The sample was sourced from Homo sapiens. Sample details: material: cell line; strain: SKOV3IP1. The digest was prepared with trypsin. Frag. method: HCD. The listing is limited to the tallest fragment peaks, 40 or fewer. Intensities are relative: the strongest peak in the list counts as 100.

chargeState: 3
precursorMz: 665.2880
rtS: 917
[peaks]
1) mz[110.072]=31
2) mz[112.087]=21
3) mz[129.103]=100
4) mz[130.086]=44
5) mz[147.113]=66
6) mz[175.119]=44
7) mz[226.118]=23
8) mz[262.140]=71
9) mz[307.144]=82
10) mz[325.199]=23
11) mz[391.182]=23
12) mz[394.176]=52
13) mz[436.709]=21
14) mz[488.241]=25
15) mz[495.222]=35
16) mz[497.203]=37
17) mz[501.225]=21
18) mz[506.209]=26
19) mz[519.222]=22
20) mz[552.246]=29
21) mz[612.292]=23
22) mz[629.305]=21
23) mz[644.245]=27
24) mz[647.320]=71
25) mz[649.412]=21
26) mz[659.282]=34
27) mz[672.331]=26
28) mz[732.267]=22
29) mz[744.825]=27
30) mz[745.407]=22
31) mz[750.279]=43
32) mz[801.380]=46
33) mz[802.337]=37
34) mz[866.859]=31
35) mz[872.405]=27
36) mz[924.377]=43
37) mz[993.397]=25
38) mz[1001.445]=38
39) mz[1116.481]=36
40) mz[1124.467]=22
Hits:
1. RKEEEEAEDKEDDEDK, 0.99
Calculated mass: 1992.8396 Da
Organism: Homo sapiens
Residues whose order the peaks leave open: R1-E5, E11-D12
Peaks accounted for:
Imm-R-NH3	112.087
y1-H2O	129.103
y1-NH3	130.086
y1	147.113
y2	262.140
y3	391.182
b7++	436.709
y8++	497.203
b8++	501.225
y4	506.209
precursor-H2O+++	659.282
b5	672.331
y6-H2O	732.267
b12++	744.825
y6	750.279
b6	801.380
b13++	802.337
b14++	866.859
b7	872.405
b15++	924.377
y8	993.397
b8	1001.445
b9	1116.481